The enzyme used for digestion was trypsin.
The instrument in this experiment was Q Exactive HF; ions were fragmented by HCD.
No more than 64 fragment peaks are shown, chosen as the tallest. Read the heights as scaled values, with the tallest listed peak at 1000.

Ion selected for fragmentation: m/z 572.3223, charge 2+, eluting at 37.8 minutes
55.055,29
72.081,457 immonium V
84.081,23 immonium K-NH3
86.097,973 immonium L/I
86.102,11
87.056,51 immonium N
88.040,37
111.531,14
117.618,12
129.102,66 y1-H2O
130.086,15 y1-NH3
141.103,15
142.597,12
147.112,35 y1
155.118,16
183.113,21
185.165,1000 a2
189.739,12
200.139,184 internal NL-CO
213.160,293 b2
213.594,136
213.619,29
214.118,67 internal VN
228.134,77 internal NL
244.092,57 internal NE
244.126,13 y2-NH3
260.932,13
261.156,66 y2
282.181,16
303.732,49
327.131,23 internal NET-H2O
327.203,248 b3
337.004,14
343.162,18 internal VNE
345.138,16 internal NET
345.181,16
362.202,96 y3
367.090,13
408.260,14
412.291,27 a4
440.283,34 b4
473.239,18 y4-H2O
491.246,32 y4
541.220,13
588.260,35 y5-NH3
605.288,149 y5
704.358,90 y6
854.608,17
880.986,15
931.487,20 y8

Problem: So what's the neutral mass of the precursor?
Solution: With 1.00728 as the proton mass, (m/z − 1.00728) × 2 = 1142.630 Da.

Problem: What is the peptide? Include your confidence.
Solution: LVNLVNETNK
Est. probability: 0.99

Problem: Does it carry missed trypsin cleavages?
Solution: None were missed.

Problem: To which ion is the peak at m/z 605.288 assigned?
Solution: The signal at m/z 605.288 is annotated y5: the last 5 residues (NETNK), charge 1+.

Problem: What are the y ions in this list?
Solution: y1, y2, y3, y4, y5, y6 and y8.